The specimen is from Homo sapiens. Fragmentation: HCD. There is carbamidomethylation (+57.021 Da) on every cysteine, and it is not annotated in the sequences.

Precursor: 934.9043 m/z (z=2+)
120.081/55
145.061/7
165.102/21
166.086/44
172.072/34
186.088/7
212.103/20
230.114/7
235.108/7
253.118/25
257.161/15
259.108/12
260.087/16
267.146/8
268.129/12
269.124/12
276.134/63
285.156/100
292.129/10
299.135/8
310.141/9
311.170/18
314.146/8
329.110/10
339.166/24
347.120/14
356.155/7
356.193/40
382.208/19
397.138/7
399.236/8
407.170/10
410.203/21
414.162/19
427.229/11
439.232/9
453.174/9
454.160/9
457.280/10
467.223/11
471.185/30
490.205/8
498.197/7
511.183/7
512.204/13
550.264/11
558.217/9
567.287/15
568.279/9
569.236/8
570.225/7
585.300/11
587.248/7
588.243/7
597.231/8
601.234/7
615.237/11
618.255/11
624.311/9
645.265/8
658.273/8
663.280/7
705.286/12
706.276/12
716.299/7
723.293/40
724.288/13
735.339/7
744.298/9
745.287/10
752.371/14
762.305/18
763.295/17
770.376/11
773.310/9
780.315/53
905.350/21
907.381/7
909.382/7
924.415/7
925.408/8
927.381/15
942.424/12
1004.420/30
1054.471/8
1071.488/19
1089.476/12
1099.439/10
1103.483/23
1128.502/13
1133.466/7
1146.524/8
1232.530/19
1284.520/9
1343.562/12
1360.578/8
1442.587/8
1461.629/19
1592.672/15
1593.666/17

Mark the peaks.
285.156 b3; 120.081 imm(F); 780.315 y8; 166.086 y1; 356.193 b4; 723.293 y7; 172.072 b2; 471.185 int PNSDG; 253.118 y2; 339.166 b4-NH3; 410.203 b5-NH3; 212.103 int PN; 1071.488 b12-H2O; 414.162 int PNSD; 762.305 y8-H2O; 763.295 y8-NH3; 260.087 int SDG; 567.287 b7-H2O; 257.161 a3; 927.381 y9; 347.120 int SDGS; 752.371 b9-H2O; 512.204 y5; 1128.502 b13-H2O; 1089.476 b12; 269.124 int GPN; 705.286 y7-H2O; 268.129 b3-NH3; 706.276 y7-NH3; 942.424 b11; 467.223 b6-NH3; 585.300 b7; 427.229 b5; 770.376 b9; 292.129 y3-H2O; 1099.439 y11; 1284.520 y13; 558.217 int PNSDGS; 310.141 y3; 568.279 b7-NH3; 624.311 b8-H2O; 399.236 a5; 1442.587 y15; 925.408 b11-NH3; 267.146 b3-H2O; 299.135 int PNS; 1146.524 b13; 356.155 int GPNS; 230.114 int AGT; 235.108 y2-H2O; 909.382 y9-H2O; 924.415 b11-H2O; 145.061 int GS; 186.088 int GQ

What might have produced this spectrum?
NGLAAGTGQGDFGPNSDGSF (high)

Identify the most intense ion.
The peak at m/z 285.156 belongs to b3, i.e. the first 3 residues (NGL), charge 1+.

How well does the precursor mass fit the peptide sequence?
The m/z should be 934.9059 in theory, so the error is -1.7 ppm.